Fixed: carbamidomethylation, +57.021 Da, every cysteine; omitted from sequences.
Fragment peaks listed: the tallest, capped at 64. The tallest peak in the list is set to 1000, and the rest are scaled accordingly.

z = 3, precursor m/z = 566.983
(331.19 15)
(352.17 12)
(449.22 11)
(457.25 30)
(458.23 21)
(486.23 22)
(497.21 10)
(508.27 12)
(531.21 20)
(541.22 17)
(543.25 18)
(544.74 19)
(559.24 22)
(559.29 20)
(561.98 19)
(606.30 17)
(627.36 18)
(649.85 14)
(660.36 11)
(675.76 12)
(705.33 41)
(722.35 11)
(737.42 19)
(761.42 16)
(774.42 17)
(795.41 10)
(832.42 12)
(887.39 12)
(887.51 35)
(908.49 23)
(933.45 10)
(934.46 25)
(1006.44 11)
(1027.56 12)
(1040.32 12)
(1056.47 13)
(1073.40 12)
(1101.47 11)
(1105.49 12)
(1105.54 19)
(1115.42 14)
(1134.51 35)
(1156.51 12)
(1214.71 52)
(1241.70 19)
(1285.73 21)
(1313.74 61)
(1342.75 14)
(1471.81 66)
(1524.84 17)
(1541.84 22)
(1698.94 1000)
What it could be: {"AREEGIRLFAVAPNR": "firm"}
Elemental formula: C74H123N25O21; Calculated monoisotopic mass: 1697.9325 Da; Explained intensity: 69%; Bond coverage: 10 of 14; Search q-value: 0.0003; Organism: Mus musculus; Order not fixed by the main ion series: A1-R2, I6-R7, A10-V11, P13-N14
Peak identities: 1698.94 (precursor) | 1471.81 (y13) | 1313.74 (b12) | 887.51 (y8) | 457.25 (y4) | 908.49 (b8-NH3) | 486.23 (b4) | 1285.73 (a12) | 458.23 (a4) | 543.25 (b5) | 627.36 (y6) | 774.42 (y7) | 1524.84 (b14) | 1342.75 (y12) | 795.41 (b7-NH3)

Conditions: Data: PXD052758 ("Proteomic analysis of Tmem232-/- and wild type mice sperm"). The sample originates from Mus musculus. Experimental condition: material: sperm from caudal epididymis; time: 8 weeks old; multiplexed genotypes: Tmem232 knockout and wild type. Proteolytic enzyme: trypsin. Tandem mass spectra were obtained on timsTOF Pro. Note that fragments of known charge are reported as if singly charged.